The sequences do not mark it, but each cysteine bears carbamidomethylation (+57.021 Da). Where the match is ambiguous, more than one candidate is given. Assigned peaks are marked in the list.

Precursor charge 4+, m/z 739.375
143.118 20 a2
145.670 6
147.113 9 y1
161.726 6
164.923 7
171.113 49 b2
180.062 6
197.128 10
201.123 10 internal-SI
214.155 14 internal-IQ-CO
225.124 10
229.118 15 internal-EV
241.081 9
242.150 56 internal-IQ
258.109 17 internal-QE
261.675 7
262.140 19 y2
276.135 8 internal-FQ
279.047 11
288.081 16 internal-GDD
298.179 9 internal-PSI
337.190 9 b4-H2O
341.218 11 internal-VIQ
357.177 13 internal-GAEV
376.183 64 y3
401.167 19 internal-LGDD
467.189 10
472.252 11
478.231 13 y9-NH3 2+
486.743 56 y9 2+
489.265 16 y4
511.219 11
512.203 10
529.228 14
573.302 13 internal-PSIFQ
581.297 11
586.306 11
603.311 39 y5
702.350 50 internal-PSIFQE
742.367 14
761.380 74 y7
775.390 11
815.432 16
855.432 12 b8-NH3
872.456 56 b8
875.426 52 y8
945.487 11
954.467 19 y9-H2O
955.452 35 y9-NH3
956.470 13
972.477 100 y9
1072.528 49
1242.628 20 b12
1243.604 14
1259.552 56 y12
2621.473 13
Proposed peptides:
1. VAPSIFQELGAEVIQLGDDPNGTNINDK [90%]
Modifications: none; Chemical formula: C128H204N34O46; Explained intensity: 77%; Bond coverage: 12 of 27; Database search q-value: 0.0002; Measured neutral mass: 2953.471 Da; Residues the ladder does not order: V1-A2, P3-E8, L9-E12, V13-L16, G17-D19, G22-T23

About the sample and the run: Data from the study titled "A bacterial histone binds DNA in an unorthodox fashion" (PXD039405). The peptides come from proteins digested with trypsin. These are HCD spectra.